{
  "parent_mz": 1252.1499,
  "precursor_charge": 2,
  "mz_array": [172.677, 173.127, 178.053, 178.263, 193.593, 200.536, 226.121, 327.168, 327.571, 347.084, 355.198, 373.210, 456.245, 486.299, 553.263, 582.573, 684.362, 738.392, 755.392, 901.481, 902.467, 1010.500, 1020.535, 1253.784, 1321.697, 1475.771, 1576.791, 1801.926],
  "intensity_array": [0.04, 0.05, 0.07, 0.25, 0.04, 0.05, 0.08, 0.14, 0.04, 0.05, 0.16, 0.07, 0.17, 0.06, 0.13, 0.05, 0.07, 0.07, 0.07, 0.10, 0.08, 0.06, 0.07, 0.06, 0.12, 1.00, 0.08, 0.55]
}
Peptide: SLTALSEPQTPGPPGLTTTPTPPDK
Confidence: 90%
Molecular formula: C110H179N27O39
Error: -0.0 ppm
Explained intensity: 73%
Bonds covered: 7 of 24
Assignments: 1475.771 (y15) | 1801.926 (y18) | 456.245 (y4) | 355.198 (b4-H2O) | 327.168 (internal PQT) | 1321.697 (y13) | 901.481 (y18++) | 226.121 (internal PQ) | 373.210 (b4) | 755.392 (y7) | 684.362 (b7-H2O) | 738.392 (y15++) | 1010.500 (b10-H2O) | 486.299 (b5) | 173.127 (a2)

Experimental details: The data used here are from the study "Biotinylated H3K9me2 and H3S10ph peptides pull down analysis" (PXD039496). The sample analysed here came from Mus musculus. Experimental condition: strain: EGFP-SSC cell line; material: spermatogonial stem cell lysate; treatment: H3S10ph peptide bait; time: 48 h differentiation co-culture; extract: biotin-streptavidin peptide pull-down, on-bead digest. Proteins were subjected to digestion with trypsin. The peptides were measured on Orbitrap Fusion Lumos. The peak lists were processed by MaxQuant, which moves fragments of known charge to their 1+ m/z.